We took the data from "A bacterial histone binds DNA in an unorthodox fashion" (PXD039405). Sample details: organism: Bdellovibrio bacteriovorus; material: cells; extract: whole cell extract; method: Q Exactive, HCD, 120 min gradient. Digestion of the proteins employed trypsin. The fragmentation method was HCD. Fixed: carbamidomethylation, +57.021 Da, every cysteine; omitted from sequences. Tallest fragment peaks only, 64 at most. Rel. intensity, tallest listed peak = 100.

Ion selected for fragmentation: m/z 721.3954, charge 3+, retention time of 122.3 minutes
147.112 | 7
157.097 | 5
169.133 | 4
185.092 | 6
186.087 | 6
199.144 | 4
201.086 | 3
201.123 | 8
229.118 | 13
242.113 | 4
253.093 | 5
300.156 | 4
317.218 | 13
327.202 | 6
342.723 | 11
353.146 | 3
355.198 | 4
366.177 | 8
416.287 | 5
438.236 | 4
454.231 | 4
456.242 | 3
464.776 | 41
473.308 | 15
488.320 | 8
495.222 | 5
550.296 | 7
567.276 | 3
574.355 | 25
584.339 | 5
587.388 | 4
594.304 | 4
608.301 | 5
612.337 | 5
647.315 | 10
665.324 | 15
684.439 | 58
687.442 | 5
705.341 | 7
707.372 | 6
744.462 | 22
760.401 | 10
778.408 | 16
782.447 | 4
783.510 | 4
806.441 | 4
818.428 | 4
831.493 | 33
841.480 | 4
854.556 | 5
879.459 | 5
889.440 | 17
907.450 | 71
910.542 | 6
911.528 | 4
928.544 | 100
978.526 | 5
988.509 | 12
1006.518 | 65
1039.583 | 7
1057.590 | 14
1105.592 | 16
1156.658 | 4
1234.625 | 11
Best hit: EAVLHDLEVVEPSGLTGVGLK 0.99
Mods: none
Elemental formula: C96H160N24O32
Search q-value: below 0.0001
Measured neutral mass: 2161.164 Da
Explained peaks: 147.112 = y1, 317.218 = y3, 416.287 = y4, 473.308 = y5, 574.355 = y6, 687.442 = y7, 744.462 = y8, 831.493 = y9, 928.544 = y10, 464.776 = y10++, 1057.590 = y11, 1156.658 = y12, 201.086 = b2, 300.156 = b3, 550.296 = b5, 665.324 = b6, 778.408 = b7, 907.450 = b8, 454.231 = b8++, 1006.518 = b9, 1105.592 = b10, 1234.625 = b11, 910.542 = y10-H2O, 911.528 = y10-NH3, 1039.583 = y11-H2O, 647.315 = b6-H2O, 760.401 = b7-H2O, 889.440 = b8-H2O, 988.509 = b9-H2O, 879.459 = a8, 978.526 = a9, 157.097 = internal-GV, 185.092 = internal-PS, 199.144 = internal-VV, 201.123 = internal-DL-CO, 229.118 = internal-DL, 242.113 = internal-PSG, 253.093 = internal-HD, 327.202 = internal-GVGL, 355.198 = internal-PSGL, 366.177 = internal-LHD, 456.242 = internal-PSGLT, 495.222 = internal-HDLE